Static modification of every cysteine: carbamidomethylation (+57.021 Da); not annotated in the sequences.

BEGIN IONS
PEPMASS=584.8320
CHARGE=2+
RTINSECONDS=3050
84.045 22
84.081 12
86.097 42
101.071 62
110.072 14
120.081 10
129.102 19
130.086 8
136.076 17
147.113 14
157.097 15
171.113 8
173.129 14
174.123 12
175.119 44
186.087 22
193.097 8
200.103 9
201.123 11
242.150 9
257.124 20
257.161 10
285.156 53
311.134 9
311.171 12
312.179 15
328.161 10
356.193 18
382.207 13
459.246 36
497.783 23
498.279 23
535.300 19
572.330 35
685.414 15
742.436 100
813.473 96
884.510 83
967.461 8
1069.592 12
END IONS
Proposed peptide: VGQAAGLIFHR (prob. 99%)
Molecular formula: C53H85N17O13
Matched intensity: 84%
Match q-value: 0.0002
Source protein: Phosphoglucosamine mutase (glmM, A0ABX6EL20)
Location: 27-37
Marked peaks: 84.045 -> imm Q-NH3, 86.097 -> imm L/I, 101.071 -> imm Q, 110.072 -> imm H, 120.081 -> imm F, 129.102 -> a2, 157.097 -> b2, 171.113 -> int(GL), 175.119 -> y1, 186.087 -> int(GQ), 200.103 -> int(QA), 242.150 -> int(AGL), 257.124 -> int(GQA), 257.161 -> a3, 285.156 -> b3, 312.179 -> y2, 328.161 -> int(GQAA), 356.193 -> b4, 459.246 -> y3, 498.279 -> y9-NH3^2, 535.300 -> y10^2, 572.330 -> y4, 685.414 -> y5, 742.436 -> y6, 813.473 -> y7, 884.510 -> y8, 1069.592 -> y10

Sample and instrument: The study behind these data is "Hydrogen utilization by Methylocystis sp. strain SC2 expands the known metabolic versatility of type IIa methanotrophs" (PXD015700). The specimen is from Methylocystis hydrogenophila. Recorded for this sample: strain: SC2; material: cells. Digestion of the proteins employed trypsin. The instrument in this experiment was Q Exactive.